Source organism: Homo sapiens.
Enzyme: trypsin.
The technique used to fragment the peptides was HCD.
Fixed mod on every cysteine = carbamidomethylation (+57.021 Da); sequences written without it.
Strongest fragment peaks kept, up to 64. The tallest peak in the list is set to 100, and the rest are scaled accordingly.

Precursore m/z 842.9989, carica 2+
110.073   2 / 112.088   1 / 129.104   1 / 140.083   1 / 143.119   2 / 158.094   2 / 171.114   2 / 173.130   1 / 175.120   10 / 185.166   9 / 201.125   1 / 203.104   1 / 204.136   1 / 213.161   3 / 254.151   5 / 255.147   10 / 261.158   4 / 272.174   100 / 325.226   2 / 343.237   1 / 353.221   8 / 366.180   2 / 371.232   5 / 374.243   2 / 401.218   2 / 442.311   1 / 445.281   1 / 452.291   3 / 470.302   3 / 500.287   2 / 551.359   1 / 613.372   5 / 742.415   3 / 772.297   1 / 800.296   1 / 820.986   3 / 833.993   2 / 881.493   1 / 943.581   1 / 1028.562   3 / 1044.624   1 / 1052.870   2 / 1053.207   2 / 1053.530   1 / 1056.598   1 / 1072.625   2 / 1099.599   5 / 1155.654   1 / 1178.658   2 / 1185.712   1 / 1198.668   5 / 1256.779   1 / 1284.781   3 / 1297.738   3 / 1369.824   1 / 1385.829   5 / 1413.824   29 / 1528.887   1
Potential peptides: {"GLTVVVAFRELVEPR": "near certain"}
Chemical formula: C77H129N21O21 | Theoretical neutral mass: 1683.9672 Da | Organism: Homo sapiens | Neutral mass: 1683.983 Da | Order not fixed by the main ion series: G1-L2, T3-V4, V6-R9
Peak annotations:
110.073   2 = none / 112.088   1 = immonium R-NH3 / 129.104   1 = none / 140.083   1 = none / 143.119   2 = a2 / 158.094   2 = y1-NH3 / 171.114   2 = b2 / 173.130   1 = TV-CO internal / 175.120   10 = y1 / 185.166   9 = LV-CO internal / 201.125   1 = TV internal / 203.104   1 = none / 204.136   1 = none / 213.161   3 = LV internal / 254.151   5 = b3-H2O / 255.147   10 = y2-NH3 / 261.158   4 = none / 272.174   100 = y2 / 325.226   2 = none / 343.237   1 = a4 / 353.221   8 = b4-H2O / 366.180   2 = none / 371.232   5 = b4 / 374.243   2 = none / 401.218   2 = y3 / 442.311   1 = none / 445.281   1 = none / 452.291   3 = b5-H2O / 470.302   3 = b5 / 500.287   2 = y4 / 551.359   1 = b6-H2O / 613.372   5 = y5 / 742.415   3 = y6 / 772.297   1 = none / 800.296   1 = none / 820.986   3 = none / 833.993   2 = precursor-H2O++ / 881.493   1 = y7-NH3 / 943.581   1 = b9 / 1028.562   3 = y8-NH3 / 1044.624   1 = a10 / 1052.870   2 = none / 1053.207   2 = none / 1053.530   1 = none / 1056.598   1 = none / 1072.625   2 = b10 / 1099.599   5 = y9-NH3 / 1155.654   1 = none / 1178.658   2 = none / 1185.712   1 = b11 / 1198.668   5 = y10-NH3 / 1256.779   1 = a12 / 1284.781   3 = b12 / 1297.738   3 = y11-NH3 / 1369.824   1 = none / 1385.829   5 = a13 / 1413.824   29 = b13 / 1528.887   1 = none